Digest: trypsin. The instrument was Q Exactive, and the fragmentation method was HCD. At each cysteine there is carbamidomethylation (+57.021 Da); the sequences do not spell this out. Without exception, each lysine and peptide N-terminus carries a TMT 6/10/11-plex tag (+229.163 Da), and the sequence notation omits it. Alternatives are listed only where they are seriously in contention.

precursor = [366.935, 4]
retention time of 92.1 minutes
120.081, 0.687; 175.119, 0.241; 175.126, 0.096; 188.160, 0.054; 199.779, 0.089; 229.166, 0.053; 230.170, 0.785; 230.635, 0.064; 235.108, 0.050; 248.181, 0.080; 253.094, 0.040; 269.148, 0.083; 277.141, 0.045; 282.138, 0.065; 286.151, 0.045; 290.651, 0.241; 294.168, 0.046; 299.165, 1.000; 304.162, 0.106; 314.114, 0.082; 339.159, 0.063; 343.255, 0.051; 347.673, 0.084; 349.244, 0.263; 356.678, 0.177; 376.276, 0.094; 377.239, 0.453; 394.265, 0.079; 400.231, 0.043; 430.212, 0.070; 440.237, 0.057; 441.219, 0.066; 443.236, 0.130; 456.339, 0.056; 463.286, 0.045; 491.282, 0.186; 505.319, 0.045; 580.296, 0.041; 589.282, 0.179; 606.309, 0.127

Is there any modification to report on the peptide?
No modifications to list.

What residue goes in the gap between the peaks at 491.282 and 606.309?
The peaks are 115.027 apart, matching aspartate (D) with residue mass 115.027.

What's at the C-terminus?
It is arginine (R).

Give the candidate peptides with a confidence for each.
FNDFDHRER (99%)

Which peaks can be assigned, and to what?
immonium F 120.081 | y1 175.119 | y4^3+ 199.779 | cleaved tag 230.170 | y3^2+ 230.635 | int. DH 253.094 | y2-H2O 286.151 | y4-NH3^2+ 290.651 | int. HR 294.168 | y4^2+ 299.165 | y2 304.162 | y5-H2O^2+ 347.673 | a1 349.244 | y5^2+ 356.678 | b1 377.239 | y6^2+ 430.212 | y3-NH3 443.236 | a2 463.286 | b2 491.282 | y4-NH3 580.296 | b3-NH3 589.282 | b3 606.309

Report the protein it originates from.
SAFB-like transcription modulator (SLTM, Q9NWH9), residues 768 to 776.

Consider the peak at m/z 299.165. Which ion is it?
The peak at m/z 299.165 is y4^2+: the last 4 residues (HRER), charge 2+.

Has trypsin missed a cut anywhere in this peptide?
The missed-cleavage count is 1, with no cut after R7.